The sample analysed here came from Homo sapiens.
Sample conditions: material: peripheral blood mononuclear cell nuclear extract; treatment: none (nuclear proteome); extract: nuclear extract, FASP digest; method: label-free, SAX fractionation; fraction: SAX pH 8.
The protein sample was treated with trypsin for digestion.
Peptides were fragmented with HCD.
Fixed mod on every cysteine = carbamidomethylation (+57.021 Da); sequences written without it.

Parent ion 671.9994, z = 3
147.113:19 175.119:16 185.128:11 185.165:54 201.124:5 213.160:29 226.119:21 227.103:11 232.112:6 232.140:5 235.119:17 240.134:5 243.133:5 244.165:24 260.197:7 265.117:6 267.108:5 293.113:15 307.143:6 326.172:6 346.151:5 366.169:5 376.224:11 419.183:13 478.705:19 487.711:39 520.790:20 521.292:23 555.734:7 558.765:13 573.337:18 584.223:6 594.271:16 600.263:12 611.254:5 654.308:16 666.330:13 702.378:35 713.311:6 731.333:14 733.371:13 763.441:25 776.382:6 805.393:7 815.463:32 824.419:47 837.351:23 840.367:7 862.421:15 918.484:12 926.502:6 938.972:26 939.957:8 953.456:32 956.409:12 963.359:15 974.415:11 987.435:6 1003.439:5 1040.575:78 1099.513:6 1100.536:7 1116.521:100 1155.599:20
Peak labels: {"175.119": "y1 +R", "232.140": "y2 +G", "573.337": "y5 +EVI", "702.378": "y6 +E", "815.463": "y7 +L", "1040.575": "y9 +PQ", "520.790": "y9 2+", "1155.599": "y10 +D", "776.382": "y13 2+ +MHQ", "938.972": "y16 2+ +PEV", "235.119": "b2 +HP", "594.271": "b5 +EVM", "731.333": "b6 +H", "366.169": "b6 2+", "974.415": "b8 +QD", "487.711": "b8 2+", "600.263": "b10 2+ +PQ", "926.502": "y8-NH3", "346.151": "b3-H2O", "956.409": "b8-H2O", "478.705": "b8-H2O 2+", "326.172": "internal PEV", "521.292": "y9 2+ iso1"}
Best match: HPEVMHQDPQLEEVIGR [99%]
Elemental formula: C86H136N26O28S
Precursor mass error: +1.3 ppm
Protein's organism: Homo sapiens
Order taken from the database: E3-V4, P9-Q10, E13-I15